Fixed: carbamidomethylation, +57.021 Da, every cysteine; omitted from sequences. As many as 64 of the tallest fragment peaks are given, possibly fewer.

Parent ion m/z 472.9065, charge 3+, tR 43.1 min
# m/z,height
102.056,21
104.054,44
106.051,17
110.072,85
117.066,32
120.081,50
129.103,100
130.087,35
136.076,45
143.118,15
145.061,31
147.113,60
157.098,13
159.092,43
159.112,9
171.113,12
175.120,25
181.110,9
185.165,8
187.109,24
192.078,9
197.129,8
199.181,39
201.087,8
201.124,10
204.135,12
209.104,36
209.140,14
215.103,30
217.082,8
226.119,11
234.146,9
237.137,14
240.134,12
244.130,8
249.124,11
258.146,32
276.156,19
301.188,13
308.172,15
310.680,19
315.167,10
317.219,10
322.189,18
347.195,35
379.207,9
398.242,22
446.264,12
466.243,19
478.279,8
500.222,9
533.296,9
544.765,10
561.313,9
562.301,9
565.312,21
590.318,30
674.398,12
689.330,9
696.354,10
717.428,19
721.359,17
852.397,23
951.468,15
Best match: SGLAHVMMGSVAEK, 0.99
Elemental formula: C59H101N17O19S2 | Monoisotopic mass: 1415.6901 Da | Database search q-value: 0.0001
Peak assignments:
102.056	imm E
104.054	imm M
110.072	imm H
117.066	a2
129.103	y1-H2O
130.087	y1-NH3
143.118	internal-GL-CO
145.061	b2
147.113	y1
159.112	internal-SV-CO
171.113	internal-GL
181.110	internal-AH-CO
187.109	internal-SV
201.087	internal-AE
209.104	internal-AH
209.140	internal-HV-CO
226.119	internal-GSV-H2O
237.137	internal-HV
240.134	b3-H2O
244.130	internal-GSV
258.146	b3
276.156	y2
308.172	internal-AHV
315.167	internal-GSVA
322.189	internal-LAH
347.195	y3
446.264	y4
466.243	b5
533.296	y5
544.765	y10^2
565.312	b6
590.318	y6
696.354	b7
721.359	y7
852.397	y8
951.468	y9

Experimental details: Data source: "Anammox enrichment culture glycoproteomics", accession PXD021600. The study covers Candidatus Kuenenia stuttgartensis and Candidatus Brocadia sapporoensis. The sample: material: enrichment culture biomass. Digested with trypsin. Precursors were fragmented using HCD; instrument: Q Exactive.